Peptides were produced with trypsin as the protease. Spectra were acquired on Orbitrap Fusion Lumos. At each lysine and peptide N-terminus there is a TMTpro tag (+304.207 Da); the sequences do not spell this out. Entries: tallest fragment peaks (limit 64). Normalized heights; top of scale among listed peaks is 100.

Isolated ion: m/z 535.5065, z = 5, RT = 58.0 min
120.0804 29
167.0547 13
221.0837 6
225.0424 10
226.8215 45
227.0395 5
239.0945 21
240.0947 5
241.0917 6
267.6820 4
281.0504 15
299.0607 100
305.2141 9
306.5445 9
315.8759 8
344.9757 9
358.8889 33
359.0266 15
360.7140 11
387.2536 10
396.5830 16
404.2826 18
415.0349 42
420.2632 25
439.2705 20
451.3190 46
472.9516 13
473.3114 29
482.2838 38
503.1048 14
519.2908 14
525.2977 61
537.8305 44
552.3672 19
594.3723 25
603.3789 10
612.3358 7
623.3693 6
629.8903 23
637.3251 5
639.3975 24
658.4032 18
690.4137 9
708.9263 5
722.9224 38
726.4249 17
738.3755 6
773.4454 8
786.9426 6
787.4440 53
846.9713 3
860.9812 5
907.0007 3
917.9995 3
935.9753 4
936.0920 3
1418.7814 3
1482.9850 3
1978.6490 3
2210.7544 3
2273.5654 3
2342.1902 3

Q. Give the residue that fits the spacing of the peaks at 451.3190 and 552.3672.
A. Between the peaks lies a gap of 101.0482, matching threonine (T), for which the residue mass is 101.0477.

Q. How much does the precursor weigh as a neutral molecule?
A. From (m/z − 1.00728) × 5 we get 2672.496 Da.

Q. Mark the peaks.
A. immonium F (120.0804); y2-H2O++ (267.6820); intact tag (305.2141); b3+++ (315.8759); b4+++ (358.8889); b5+++ (396.5830); y5++ (420.2632); b7+++ (439.2705); y1+ (451.3190); b3++ (473.3114); b8+++ (482.2838); b9+++ (525.2977); b4++ (537.8305); y2+ (552.3672); b5++ (594.3723); b11+++ (612.3358); b6++ (629.8903); y3+ (639.3975); b7++ (658.4032); b8++ (722.9224); y4+ (726.4249); b9++ (787.4440); b10++ (860.9812); b11++ (917.9995)

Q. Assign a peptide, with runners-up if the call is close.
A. KAHEIAGEEFNLSSTK, almost certain

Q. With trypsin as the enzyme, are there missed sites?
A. 1 altogether: after K1.

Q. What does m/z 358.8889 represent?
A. What appears at m/z 358.8889 is b4+++, namely the first 4 residues (KAHE), charge 3+.

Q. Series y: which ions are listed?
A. y1, y2, y3, y4 and y5.

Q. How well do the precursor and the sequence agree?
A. The error is +0.2 ppm relative to the theoretical m/z of 535.5064.